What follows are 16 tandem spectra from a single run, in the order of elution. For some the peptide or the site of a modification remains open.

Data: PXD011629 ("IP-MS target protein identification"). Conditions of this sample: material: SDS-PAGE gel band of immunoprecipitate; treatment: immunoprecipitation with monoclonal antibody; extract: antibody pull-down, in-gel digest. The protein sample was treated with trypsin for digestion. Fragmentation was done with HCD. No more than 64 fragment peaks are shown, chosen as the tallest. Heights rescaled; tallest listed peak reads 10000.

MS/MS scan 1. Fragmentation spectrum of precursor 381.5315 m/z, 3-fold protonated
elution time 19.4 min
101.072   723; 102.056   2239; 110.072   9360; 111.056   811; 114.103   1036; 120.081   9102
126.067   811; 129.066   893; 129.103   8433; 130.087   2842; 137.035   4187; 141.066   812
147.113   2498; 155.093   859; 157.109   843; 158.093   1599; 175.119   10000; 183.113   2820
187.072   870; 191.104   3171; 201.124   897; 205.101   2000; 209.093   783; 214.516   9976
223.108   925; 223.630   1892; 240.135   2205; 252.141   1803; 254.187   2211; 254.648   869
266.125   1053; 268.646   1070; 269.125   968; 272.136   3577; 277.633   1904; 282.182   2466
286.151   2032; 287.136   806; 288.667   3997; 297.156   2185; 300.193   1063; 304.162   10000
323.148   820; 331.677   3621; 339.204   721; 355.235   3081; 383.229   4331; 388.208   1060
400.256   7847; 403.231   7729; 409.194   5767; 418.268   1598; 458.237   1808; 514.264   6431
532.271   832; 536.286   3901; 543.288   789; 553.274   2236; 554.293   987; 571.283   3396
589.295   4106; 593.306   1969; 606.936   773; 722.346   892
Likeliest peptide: AGAPADKEEVR
Estimated probability: 90%
Bonds covered: 5 of 10 | Species: Zea mays | Stretches of unproven order: A1-G2, A3-P4, A5-K7, E9-V10
Fragment assignments: 101.072 = a2+, 102.056 = imm E, 111.056 = b2-H2O+, 129.066 = b2+, 157.109 = y1-H2O+, 158.093 = y1-NH3+, 175.119 = y1+, 240.135 = int(APA), 297.156 = b4+, 403.231 = y3+, 514.264 = y4-H2O+, 532.271 = y4+, 593.306 = b7-H2O+, 722.346 = b8-H2O+

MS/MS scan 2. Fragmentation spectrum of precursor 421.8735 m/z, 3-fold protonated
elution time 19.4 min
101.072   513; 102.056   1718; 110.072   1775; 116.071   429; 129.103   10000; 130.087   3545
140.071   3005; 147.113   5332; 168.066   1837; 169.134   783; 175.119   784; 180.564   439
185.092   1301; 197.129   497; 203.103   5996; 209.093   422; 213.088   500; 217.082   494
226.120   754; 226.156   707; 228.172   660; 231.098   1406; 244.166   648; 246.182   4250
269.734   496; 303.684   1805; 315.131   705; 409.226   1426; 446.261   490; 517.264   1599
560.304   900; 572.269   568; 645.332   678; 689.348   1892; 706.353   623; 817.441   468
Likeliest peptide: TETDKENAEVK
Estimated probability: 99%
Bonds covered: 7 of 10 | Species: Homo sapiens | Stretches of unproven order: T1-E2, T3-D4, A8-E9
Fragment assignments: 102.056 = imm E, 129.103 = y1-H2O+, 130.087 = y1-NH3+, 147.113 = y1+, 203.103 = a2+, 213.088 = b2-H2O+, 217.082 = int(TD), 228.172 = y2-H2O+, 231.098 = b2+, 246.182 = y2+, 315.131 = int(ENA), 409.226 = y7++, 446.261 = y4+, 517.264 = y9++, 560.304 = y5+, 689.348 = y6+, 817.441 = y7+

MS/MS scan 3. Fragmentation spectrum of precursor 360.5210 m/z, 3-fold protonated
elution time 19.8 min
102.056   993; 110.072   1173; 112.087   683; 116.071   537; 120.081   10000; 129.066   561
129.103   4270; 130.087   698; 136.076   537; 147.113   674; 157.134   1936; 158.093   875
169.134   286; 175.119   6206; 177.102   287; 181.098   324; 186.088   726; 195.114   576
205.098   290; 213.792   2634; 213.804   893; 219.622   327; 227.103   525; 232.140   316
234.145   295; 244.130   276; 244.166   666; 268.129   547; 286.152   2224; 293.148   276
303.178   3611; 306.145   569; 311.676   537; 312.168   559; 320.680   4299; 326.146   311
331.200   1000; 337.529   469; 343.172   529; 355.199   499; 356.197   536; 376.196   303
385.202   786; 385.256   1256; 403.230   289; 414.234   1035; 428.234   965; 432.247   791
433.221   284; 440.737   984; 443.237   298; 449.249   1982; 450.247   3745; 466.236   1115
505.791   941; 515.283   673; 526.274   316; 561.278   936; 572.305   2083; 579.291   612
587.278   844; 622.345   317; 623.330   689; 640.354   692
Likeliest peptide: KKDEEFQR
Estimated probability: 99%
Bonds covered: 5 of 7 | Species: Homo sapiens | Stretches of unproven order: D3-E4
Fragment assignments: 102.056 = imm E, 112.087 = imm R-NH3, 120.081 = imm F, 129.103 = b2++, 158.093 = y1-NH3+, 175.119 = y1+, 244.130 = int(KD), 286.152 = y2-NH3+, 303.178 = y2+, 355.199 = b3-NH3+, 433.221 = y3-NH3+, 450.247 = y3+, 561.278 = y4-H2O+, 579.291 = y4+

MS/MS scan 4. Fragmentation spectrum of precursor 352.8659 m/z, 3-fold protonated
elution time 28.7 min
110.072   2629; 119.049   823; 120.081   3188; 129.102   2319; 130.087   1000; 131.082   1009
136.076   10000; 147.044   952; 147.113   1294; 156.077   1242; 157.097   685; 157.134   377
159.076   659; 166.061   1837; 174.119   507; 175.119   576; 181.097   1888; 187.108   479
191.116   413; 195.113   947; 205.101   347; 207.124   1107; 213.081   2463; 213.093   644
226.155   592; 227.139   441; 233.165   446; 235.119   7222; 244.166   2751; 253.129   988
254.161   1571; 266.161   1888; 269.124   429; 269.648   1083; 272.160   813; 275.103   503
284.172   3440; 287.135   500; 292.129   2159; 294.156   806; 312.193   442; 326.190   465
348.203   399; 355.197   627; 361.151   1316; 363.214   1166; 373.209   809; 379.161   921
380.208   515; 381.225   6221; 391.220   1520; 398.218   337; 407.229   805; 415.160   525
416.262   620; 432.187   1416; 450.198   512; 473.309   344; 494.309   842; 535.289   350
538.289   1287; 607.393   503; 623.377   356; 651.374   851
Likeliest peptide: YQSALLPHK
Estimated probability: 99%
Bonds covered: 7 of 8 | Species: Homo sapiens | Stretches of unproven order: Y1-Q2
Fragment assignments: 110.072 = imm H, 129.102 = y1-H2O+, 130.087 = y1-NH3+, 136.076 = imm Y, 147.113 = y1+, 191.116 = y3++, 266.161 = y2-H2O+, 269.124 = int(QSA-H2O), 272.160 = int(SAL), 275.103 = b2-NH3+, 284.172 = y2+, 287.135 = int(QSA), 292.129 = b2+, 348.203 = int(LPH), 361.151 = b3-H2O+, 363.214 = y3-H2O+, 379.161 = b3+, 381.225 = y3+, 432.187 = b4-H2O+, 450.198 = b4+, 494.309 = y4+, 607.393 = y5+

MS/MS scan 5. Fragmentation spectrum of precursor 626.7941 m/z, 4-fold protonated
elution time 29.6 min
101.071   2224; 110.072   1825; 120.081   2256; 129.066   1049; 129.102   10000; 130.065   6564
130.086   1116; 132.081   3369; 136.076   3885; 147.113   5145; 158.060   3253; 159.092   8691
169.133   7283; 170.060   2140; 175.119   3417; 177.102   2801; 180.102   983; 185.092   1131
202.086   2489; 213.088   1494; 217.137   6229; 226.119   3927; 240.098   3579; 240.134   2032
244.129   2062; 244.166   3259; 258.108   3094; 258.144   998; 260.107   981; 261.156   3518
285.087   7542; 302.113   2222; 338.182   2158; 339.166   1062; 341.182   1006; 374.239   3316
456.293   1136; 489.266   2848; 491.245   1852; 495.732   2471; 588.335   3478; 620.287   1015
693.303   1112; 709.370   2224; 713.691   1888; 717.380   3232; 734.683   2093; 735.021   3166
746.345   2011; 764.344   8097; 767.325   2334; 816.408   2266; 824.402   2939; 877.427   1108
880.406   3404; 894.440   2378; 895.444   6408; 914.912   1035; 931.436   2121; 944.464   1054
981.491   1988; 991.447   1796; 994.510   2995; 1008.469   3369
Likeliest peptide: unidentified

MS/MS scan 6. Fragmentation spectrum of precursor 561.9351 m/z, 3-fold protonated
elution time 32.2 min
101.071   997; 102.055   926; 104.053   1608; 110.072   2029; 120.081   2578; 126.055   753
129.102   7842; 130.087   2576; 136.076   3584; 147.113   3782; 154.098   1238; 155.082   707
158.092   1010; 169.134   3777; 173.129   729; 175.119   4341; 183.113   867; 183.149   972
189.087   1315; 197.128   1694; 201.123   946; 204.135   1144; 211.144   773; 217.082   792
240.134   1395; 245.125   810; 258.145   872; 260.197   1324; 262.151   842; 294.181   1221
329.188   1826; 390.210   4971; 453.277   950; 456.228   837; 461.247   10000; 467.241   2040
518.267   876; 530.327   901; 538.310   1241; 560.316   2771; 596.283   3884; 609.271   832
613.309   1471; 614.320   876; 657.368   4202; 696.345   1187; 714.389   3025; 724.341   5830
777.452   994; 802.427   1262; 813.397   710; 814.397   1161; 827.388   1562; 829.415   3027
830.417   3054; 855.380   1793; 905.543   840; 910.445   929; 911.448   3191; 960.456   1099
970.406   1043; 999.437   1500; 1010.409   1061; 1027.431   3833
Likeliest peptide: unidentified

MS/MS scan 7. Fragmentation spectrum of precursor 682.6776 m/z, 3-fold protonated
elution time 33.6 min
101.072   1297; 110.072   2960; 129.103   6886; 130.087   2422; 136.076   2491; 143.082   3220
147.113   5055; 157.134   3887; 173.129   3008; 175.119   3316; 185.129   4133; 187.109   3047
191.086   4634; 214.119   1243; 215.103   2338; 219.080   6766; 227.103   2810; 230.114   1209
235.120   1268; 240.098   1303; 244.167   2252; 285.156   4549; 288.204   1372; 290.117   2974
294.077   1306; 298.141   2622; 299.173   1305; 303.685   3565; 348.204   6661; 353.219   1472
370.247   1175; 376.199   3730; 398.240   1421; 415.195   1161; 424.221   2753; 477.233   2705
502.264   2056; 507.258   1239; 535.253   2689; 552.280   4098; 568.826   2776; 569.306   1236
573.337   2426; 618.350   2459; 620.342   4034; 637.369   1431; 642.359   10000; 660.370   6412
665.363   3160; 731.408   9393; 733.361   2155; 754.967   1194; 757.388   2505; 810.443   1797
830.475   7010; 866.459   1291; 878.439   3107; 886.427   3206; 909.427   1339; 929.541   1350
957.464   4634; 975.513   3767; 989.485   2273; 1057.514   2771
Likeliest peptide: SMAPEPTQSSTVVASAQQVK
Estimated probability: 90%
Bonds covered: 8 of 19 | Species: Homo sapiens | Stretches of unproven order: S1-M2, P4-T11, A16-V19
Fragment assignments: 101.072 = imm Q, 129.103 = y1-H2O+, 130.087 = y1-NH3+, 147.113 = y1+, 191.086 = a2+, 219.080 = b2+, 230.114 = int(ASA), 290.117 = b3+, 298.141 = int(APE), 415.195 = int(SAQQ), 573.337 = y5+, 642.359 = y6-H2O+, 660.370 = y6+, 731.408 = y7+, 830.475 = y8+, 929.541 = y9+

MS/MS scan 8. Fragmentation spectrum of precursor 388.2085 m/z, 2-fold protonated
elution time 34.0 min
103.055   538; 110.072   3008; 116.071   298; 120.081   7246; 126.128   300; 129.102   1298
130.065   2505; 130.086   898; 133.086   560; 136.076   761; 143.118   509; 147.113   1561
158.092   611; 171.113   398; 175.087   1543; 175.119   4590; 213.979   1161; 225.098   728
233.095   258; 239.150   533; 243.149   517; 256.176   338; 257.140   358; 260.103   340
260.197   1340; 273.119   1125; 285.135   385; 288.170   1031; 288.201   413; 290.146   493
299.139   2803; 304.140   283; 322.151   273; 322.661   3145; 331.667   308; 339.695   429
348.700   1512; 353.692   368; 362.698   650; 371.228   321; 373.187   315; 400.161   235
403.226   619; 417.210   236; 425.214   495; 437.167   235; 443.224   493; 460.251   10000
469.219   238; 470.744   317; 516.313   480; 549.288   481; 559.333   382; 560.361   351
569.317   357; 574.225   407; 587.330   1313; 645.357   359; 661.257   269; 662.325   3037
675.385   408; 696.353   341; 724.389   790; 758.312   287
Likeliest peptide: FPAGDLR
Estimated probability: 80%
Fragment assignments: 120.081 = imm F, 158.092 = y1-NH3+, 175.119 = y1+, 257.140 = y5-H2O++, 288.170 = a3+, 288.201 = y2+, 373.187 = b4+, 403.226 = y3+, 443.224 = y4-NH3+, 460.251 = y4+

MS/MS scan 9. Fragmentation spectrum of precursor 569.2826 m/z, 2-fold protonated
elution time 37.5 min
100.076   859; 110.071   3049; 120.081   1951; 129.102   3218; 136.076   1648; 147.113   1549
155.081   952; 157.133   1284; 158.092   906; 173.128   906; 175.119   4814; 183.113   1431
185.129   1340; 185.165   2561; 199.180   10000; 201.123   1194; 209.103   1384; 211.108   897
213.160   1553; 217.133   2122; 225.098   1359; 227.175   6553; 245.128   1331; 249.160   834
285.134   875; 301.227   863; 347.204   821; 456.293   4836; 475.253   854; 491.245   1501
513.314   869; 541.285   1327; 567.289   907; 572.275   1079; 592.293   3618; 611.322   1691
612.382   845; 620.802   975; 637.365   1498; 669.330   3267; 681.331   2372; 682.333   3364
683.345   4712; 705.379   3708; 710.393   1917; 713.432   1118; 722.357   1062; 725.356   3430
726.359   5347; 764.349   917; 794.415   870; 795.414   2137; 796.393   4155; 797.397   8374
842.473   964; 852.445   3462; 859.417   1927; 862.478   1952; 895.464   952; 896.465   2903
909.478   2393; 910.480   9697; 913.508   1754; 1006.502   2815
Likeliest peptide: MGPFLTSQEK
Estimated probability: 90%
Bonds covered: 6 of 9 | Species: Homo sapiens | Stretches of unproven order: M1-G2, S7-E9
Fragment assignments: 120.081 = imm F, 129.102 = y1-H2O+, 147.113 = y1+, 475.253 = y8++, 491.245 = y4+, 592.293 = y5+, 705.379 = y6+, 852.445 = y7+
Apparently also in the isolation window: LIIAGTSAYAR, 2+, precursor 568.33. Ions: 175.119 = y1+, 227.175 = b2+, 567.289 = y5+, 725.356 = y7+, 796.393 = y8+, 909.478 = y9+

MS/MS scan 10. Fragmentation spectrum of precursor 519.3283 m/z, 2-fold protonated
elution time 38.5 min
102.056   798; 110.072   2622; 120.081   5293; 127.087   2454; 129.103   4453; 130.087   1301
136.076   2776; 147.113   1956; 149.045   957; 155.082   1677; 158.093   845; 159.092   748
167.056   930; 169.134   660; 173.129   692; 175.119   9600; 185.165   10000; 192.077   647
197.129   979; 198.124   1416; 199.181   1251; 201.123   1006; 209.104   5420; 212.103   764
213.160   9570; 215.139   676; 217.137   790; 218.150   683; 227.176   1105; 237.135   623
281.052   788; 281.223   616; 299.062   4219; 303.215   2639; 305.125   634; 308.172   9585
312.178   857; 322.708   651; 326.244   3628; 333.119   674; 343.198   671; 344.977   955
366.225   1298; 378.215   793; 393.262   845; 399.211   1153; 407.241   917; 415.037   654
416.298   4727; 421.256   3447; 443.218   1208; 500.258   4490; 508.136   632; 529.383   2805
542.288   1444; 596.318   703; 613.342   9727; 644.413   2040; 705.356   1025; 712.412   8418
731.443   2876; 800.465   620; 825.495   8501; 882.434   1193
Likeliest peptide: VLLVLTSHR
Estimated probability: 99%
Bonds covered: 7 of 8 | Species: Homo sapiens | Stretches of unproven order: V1-L2
Fragment assignments: 110.072 = imm H, 158.093 = y1-NH3+, 175.119 = y1+, 185.165 = a2+, 197.129 = int(LT-H2O), 199.181 = int(LL-CO), 213.160 = b2+, 215.139 = int(LT), 227.176 = int(LL), 312.178 = y2+, 326.244 = b3+, 399.211 = y3+, 500.258 = y4+, 596.318 = y5-NH3+, 613.342 = y5+, 712.412 = y6+, 825.495 = y7+

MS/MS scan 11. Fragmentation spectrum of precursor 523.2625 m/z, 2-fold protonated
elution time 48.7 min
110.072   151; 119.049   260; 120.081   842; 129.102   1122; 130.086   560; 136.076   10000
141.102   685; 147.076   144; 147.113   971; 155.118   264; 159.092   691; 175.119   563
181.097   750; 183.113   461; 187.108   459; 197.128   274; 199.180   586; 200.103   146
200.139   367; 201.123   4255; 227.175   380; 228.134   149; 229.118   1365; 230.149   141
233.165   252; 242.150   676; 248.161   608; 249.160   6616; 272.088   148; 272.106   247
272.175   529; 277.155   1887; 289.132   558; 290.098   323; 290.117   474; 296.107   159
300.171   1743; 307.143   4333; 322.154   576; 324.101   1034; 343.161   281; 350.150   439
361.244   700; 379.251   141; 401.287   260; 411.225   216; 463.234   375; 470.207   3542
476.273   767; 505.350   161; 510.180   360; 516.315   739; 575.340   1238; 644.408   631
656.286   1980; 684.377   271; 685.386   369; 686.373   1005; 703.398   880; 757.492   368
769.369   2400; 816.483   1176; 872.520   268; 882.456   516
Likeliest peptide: YLLWYC[Carbamidomethyl]K
Estimated probability: 99%
Bonds covered: 6 of 6 | Species: Homo sapiens | Stretches of unproven order: none
Fragment assignments: 129.102 = y1-H2O+, 130.086 = y1-NH3+, 136.076 = imm Y, 147.113 = y1+, 159.092 = imm W, 199.180 = int(LL-CO), 227.175 = int(LL), 249.160 = a2+, 272.175 = int(LW-CO), 277.155 = b2+, 289.132 = y2-H2O+, 290.117 = y2-NH3+, 296.107 = int(YC[Carbamidomethyl]-CO), 300.171 = int(LW), 307.143 = y2+, 322.154 = int(WY-CO), 324.101 = int(YC[Carbamidomethyl]), 350.150 = int(WY), 463.234 = int(LWY), 470.207 = y3+, 510.180 = int(WYC[Carbamidomethyl]), 656.286 = y4+, 769.369 = y5+, 882.456 = y6+

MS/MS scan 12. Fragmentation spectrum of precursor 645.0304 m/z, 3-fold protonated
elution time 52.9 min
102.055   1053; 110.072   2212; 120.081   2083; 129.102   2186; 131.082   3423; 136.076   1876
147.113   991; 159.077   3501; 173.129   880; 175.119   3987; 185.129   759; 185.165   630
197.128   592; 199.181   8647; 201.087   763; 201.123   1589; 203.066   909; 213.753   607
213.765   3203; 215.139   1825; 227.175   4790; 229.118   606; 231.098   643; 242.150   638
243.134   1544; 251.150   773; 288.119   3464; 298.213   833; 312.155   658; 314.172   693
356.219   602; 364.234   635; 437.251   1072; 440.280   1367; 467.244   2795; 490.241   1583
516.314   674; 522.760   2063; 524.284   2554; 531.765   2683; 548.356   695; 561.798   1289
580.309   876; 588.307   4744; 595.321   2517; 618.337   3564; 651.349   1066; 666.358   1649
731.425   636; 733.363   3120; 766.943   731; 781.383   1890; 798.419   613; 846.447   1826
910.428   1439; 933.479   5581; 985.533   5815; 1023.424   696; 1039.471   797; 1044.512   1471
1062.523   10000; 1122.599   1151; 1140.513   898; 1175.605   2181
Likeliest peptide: SAELALLLHPVDQANTLK
Estimated probability: 90%
Bonds covered: 8 of 17 | Species: Homo sapiens | Stretches of unproven order: S1-A2, P10-L17
Fragment assignments: 102.055 = imm E, 110.072 = imm H, 129.102 = y1-H2O+, 131.082 = a2+, 147.113 = y1+, 159.077 = b2+, 288.119 = b3+, 298.213 = int(LAL), 312.155 = int(PVD), 314.172 = int(AEL), 364.234 = int(LLH), 561.798 = y10++, 618.337 = y11++, 731.425 = y13++, 766.943 = y14++, 985.533 = y9+, 1122.599 = y10+
Apparently also in the isolation window: GAISAEVYTEEDAASYVR, 3+, precursor 644.31. Ions: 175.119 = y1+, 242.150 = b3+, 437.251 = y3+, 524.284 = y4+, 595.321 = y5+, 666.358 = y6+, 781.383 = y7+, 910.428 = y8+, 1039.471 = y9+, 1140.513 = y10+

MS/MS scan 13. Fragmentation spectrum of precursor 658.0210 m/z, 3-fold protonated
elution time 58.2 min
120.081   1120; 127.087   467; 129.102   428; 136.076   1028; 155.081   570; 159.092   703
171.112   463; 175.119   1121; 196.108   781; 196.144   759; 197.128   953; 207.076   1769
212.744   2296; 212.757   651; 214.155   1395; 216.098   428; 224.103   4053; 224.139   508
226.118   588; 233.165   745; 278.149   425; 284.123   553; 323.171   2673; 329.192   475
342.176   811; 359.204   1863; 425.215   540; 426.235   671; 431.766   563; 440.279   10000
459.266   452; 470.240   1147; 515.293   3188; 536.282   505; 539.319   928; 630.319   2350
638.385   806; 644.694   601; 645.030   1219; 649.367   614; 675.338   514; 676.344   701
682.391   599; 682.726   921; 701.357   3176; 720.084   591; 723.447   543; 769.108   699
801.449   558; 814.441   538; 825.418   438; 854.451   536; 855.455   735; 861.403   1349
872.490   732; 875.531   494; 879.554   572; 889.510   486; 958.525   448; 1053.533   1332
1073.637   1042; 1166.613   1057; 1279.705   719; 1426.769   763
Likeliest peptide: unassigned

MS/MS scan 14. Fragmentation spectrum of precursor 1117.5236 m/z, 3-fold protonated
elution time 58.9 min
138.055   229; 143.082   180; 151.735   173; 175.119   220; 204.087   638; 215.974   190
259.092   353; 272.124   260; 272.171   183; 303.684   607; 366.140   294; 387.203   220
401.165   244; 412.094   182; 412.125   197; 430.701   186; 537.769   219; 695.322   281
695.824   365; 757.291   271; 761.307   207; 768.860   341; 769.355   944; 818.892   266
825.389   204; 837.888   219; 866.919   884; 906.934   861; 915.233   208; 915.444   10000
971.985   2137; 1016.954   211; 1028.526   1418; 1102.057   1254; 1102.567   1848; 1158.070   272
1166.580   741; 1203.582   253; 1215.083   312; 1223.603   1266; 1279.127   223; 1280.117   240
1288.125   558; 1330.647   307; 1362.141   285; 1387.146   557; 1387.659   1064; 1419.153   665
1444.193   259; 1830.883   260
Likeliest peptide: AAEELDM[Oxidation]ENEFLLPPVFGEEYEEQPRPR
Estimated probability: 99%
Bonds covered: 18 of 27 | Species: Homo sapiens | Stretches of unproven order: D6-M7, P15-V16, G18-E19, Y21-R26
Fragment assignments: 143.082 = b2+, 175.119 = y1+, 259.092 = int(EE), 272.124 = b3+, 272.171 = y2+, 401.165 = b4+, 537.769 = y8++, 695.322 = y11++, 695.824 = y11++ iso1, 768.860 = y12++, 866.919 = y14++, 906.934 = y15-NH3++, 915.444 = y15++, 971.985 = y16++, 1028.526 = y17++, 1102.057 = y18++, 1102.567 = y18++ iso1, 1158.070 = y19-NH3++, 1166.580 = y19++, 1203.582 = y9+, 1215.083 = y20-NH3++, 1223.603 = y20++, 1279.127 = y21-H2O++, 1288.125 = y21++, 1419.153 = y23++

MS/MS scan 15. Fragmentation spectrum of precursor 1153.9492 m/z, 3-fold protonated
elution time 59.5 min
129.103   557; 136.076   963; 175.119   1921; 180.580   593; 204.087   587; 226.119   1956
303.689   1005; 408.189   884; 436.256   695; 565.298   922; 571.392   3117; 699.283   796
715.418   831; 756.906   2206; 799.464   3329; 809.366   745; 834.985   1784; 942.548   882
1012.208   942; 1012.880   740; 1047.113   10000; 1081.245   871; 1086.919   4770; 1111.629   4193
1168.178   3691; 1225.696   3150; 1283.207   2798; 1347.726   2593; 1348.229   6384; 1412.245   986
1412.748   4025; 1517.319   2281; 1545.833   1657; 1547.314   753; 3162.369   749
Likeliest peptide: unassigned

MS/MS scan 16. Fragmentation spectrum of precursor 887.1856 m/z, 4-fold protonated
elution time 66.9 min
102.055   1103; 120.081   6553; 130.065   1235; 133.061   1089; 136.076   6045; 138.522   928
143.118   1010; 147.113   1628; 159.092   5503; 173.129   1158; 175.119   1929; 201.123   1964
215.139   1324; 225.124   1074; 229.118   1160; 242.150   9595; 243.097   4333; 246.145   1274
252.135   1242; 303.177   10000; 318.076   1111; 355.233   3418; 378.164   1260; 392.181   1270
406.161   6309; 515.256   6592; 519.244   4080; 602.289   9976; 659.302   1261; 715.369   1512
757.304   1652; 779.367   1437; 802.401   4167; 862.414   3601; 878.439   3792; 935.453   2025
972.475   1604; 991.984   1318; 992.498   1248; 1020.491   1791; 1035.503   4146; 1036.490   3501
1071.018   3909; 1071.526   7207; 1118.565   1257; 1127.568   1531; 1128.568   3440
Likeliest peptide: LQLYDLASGNLLETIDAHDGALWSM[Oxidation]SLSPDQR
Estimated probability: 90%
Bonds covered: 9 of 31 | Species: Homo sapiens | Stretches of unproven order: L1-Q2, Y4-G9, N10-M25, P29-D30
Fragment assignments: 102.055 = imm E, 136.076 = imm Y, 159.092 = imm W, 173.129 = int(SL-CO), 175.119 = y1+, 201.123 = int(SL), 215.139 = int(TI), 225.124 = b2-NH3+, 229.118 = int(DL), 242.150 = b2+, 303.177 = y2+, 355.233 = b3+, 392.181 = int(LYD), 515.256 = y4+, 602.289 = y5+, 715.369 = y6+, 802.401 = y7+, 862.414 = y23+++, 972.475 = y9-CH4SO+